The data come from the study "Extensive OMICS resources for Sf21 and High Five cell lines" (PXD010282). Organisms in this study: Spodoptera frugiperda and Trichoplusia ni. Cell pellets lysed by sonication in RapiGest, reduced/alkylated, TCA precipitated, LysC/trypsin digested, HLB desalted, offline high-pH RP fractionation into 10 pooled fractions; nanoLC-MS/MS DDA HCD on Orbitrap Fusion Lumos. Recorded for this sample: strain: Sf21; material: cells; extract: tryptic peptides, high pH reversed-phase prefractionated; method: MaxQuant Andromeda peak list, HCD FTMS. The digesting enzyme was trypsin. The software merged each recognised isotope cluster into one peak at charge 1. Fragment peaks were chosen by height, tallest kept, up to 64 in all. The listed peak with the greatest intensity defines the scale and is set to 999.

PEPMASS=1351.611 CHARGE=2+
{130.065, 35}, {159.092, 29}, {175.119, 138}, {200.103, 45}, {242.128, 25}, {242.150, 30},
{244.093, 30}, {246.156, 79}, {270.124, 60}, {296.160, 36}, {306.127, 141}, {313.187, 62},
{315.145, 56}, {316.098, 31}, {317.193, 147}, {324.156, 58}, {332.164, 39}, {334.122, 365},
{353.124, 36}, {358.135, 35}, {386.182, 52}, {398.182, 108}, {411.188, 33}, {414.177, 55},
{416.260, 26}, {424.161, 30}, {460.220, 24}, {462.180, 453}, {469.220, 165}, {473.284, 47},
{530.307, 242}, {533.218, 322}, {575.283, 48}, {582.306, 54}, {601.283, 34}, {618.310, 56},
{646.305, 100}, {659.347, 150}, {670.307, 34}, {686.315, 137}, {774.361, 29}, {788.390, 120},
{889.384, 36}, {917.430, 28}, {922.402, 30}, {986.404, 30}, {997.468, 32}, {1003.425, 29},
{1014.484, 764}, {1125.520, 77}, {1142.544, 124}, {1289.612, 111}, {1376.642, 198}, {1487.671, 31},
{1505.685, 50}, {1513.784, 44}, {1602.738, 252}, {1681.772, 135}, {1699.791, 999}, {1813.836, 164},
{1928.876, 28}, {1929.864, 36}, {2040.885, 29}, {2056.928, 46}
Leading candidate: M[Oxidation]WQALQDNPPESFQPEEEGGVAAR
Estimated confidence: very high
PTMs: oxidation on M1
Monoisotopic mass: 2701.2078 Da
Explained intensity: 92%
Precursor neutral mass: 2701.207 Da
Peak assignments: 159.092: Imm-W, 175.119: y1, 200.103: QA internal, 242.150: LQ internal, 244.093: QD internal, 246.156: y2, 270.124: b2-CH4SO, 306.127: a2, 313.187: QAL internal, 315.145: WQ internal, 317.193: y3, 324.156: PPE internal, 334.122: b2, 358.135: QDN internal, 386.182: WQA internal, 398.182: b3-CH4SO, 411.188: PPES internal, 416.260: y4, 460.220: SFQP internal, 462.180: b3, 469.220: b4-CH4SO, 473.284: y5, 530.307: y6, 533.218: b4, 582.306: b5-CH4SO, 618.310: a5, 646.305: b5, 659.347: y7, 686.315: PPESFQ internal, 774.361: b6, 788.390: y8, 889.384: b7, 917.430: y9, 986.404: b8-NH3, 1003.425: b8, 1014.484: y10, 1125.520: y11-NH3, 1142.544: y11, 1289.612: y12, 1376.642: y13, 1487.671: y14-H2O, 1505.685: y14, 1602.738: y15, 1681.772: y16-H2O, 1699.791: y16, 1813.836: y17, 1928.876: y18, 1929.864: y18 isotope, 2056.928: y19